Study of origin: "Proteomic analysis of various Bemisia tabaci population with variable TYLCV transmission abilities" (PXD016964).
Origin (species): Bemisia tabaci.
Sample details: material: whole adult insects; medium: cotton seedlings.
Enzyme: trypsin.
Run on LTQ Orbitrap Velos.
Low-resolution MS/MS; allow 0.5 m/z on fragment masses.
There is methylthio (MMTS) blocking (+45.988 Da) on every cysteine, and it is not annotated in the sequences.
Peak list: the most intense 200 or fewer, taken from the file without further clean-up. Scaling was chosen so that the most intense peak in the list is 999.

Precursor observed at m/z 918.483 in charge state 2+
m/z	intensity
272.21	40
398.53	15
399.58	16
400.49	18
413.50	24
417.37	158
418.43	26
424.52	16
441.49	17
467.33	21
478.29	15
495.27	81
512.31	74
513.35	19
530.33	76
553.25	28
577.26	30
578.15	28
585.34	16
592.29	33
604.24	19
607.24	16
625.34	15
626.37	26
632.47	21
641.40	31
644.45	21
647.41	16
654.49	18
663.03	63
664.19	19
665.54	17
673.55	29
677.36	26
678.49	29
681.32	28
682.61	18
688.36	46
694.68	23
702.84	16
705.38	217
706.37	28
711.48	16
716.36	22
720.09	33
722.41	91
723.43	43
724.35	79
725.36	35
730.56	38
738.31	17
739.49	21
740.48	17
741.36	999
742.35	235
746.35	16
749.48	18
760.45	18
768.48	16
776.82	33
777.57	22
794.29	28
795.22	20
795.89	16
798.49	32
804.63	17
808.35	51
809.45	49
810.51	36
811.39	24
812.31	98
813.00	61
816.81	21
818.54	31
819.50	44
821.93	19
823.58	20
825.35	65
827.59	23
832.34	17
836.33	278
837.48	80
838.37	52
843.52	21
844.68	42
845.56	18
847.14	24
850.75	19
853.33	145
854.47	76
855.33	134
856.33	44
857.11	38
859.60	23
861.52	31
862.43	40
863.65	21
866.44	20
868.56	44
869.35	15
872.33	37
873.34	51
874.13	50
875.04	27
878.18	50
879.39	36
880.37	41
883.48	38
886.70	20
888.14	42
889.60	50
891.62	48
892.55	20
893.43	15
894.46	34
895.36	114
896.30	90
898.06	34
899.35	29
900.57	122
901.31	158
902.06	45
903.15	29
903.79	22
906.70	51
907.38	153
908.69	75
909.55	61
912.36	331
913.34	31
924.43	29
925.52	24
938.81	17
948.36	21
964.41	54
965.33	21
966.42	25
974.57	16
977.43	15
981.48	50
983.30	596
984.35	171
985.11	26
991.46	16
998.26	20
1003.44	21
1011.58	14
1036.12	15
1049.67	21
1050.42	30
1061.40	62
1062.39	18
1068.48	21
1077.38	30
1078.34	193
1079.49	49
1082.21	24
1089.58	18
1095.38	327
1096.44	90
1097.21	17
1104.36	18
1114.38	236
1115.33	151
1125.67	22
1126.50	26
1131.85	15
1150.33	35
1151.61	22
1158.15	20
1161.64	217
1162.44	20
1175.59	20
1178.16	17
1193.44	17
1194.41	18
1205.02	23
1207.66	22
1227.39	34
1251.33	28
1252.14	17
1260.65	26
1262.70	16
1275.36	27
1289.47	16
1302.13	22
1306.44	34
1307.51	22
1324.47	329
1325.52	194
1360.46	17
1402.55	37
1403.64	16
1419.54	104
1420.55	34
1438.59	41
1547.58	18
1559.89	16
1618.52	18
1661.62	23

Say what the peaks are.
417.37 -> y3; 418.43 -> y3 isotope; 495.27 -> b5-NH3; 530.33 -> y4; 592.29 -> b6-NH3; 705.38 -> b7-NH3; 706.37 -> b7-NH3 isotope; 722.41 -> b7; 723.43 -> b7 isotope; 741.36 -> y6; 742.35 -> y6 isotope; 812.31 -> y15²⁺; 836.33 -> b8-NH3; 837.48 -> b8-NH3 isotope; 853.33 -> b8; 854.47 -> b8 isotope; 855.33 -> y7; 856.33 -> y7 isotope; 895.36 -> y8-NH3; 907.38 -> b9-NH3; 912.36 -> y8; 913.34 -> y8 isotope; 924.43 -> b9; 964.41 -> b10-NH3; 981.48 -> b10; 983.30 -> y9; 984.35 -> y9 isotope; 1077.38 -> b11-H2O; 1078.34 -> b11-NH3; 1079.49 -> b11-NH3 isotope; 1095.38 -> b11; 1096.44 -> b11 isotope; 1114.38 -> y10; 1115.33 -> y10 isotope; 1324.47 -> y12; 1325.52 -> y12 isotope; 1402.55 -> b14-NH3; 1403.64 -> b14-NH3 isotope; 1419.54 -> b14; 1438.59 -> y13; 1661.62 -> b16

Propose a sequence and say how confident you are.
VLANNPLMAGNPNIQNR
Confidence: very high, 99%

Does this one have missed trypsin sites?
Zero.

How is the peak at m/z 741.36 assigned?
The m/z 741.36 peak is y6, meaning the last 6 residues (PNIQNR), charge 1+.

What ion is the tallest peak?
For m/z 741.36, the assignment is y6: the last 6 residues (PNIQNR), charge 1+.

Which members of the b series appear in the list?
b7, b8, b9, b10, b11, b14 and b16.